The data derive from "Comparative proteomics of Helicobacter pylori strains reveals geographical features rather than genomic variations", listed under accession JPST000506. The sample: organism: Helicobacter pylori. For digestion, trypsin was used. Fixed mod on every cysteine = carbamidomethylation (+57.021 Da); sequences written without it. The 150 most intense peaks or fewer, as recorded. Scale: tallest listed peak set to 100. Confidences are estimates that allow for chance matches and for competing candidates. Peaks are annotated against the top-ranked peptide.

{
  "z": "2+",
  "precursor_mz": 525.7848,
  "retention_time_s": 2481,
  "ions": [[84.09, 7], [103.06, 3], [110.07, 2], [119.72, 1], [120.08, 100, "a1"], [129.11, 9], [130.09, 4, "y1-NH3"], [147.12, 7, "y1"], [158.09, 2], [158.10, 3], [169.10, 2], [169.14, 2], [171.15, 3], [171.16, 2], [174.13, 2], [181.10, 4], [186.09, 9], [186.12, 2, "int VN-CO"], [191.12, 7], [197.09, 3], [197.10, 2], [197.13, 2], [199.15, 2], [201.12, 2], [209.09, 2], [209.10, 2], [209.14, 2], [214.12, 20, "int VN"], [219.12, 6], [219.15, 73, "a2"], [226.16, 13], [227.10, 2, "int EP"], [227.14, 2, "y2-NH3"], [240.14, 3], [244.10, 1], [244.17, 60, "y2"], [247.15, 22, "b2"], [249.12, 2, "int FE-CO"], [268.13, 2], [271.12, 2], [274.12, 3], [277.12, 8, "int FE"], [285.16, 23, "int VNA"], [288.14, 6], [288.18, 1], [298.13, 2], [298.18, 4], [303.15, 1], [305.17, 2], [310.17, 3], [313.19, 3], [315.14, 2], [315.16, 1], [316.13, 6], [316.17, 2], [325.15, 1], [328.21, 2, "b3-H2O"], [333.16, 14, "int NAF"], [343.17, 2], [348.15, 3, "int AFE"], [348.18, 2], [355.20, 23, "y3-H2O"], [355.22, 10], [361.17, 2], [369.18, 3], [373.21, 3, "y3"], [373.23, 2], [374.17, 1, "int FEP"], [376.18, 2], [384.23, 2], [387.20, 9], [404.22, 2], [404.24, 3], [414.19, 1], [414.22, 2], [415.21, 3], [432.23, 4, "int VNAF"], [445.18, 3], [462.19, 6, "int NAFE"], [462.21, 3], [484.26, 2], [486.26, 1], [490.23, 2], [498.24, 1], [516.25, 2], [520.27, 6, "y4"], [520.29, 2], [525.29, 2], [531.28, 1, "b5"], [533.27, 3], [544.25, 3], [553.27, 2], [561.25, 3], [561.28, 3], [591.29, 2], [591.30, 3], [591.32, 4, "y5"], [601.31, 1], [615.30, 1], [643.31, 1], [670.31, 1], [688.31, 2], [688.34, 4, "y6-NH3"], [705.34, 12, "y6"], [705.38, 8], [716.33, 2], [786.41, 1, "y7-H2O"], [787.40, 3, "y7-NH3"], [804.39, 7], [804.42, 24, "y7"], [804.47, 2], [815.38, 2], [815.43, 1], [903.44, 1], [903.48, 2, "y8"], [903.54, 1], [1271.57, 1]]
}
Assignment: FVVNAFEPK (99%)
Monoisotopic mass: 1049.5546 Da; Precursor error: +0.4 ppm; Explained intensity: 64%; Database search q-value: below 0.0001; Observed mass: 1049.555 Da; Residues the ladder does not order: none